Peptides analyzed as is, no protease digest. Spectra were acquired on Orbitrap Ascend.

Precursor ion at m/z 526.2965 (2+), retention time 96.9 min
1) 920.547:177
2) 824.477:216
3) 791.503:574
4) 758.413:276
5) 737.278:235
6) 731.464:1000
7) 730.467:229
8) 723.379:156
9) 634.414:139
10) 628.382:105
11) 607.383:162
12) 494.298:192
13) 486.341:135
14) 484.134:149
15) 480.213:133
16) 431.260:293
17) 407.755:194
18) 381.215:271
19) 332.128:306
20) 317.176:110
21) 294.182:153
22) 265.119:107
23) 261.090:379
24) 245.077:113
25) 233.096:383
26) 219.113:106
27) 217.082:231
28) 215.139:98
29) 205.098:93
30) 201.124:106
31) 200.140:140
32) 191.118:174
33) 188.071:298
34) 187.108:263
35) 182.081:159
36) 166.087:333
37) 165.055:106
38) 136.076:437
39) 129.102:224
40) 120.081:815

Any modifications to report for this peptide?
No, there is none to report.

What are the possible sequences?
MEALIISKF, 99%

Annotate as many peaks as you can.
166.09 y1; 294.18 y2; 381.22 y3; 494.30 y4; 607.38 y5; 791.50 y7; 920.55 y8; 261.09 b2; 332.13 b3; 758.41 b7; 233.10 a2; 201.12 IS internal; 120.08 immonium F

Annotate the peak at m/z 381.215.
The identity of the m/z 381.215 peak is y3: the last 3 residues (SKF), charge 1+.

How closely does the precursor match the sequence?
The deviation from the calculated m/z of 526.2965 is +0.1 ppm.

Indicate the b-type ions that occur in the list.
b2, b3 and b7.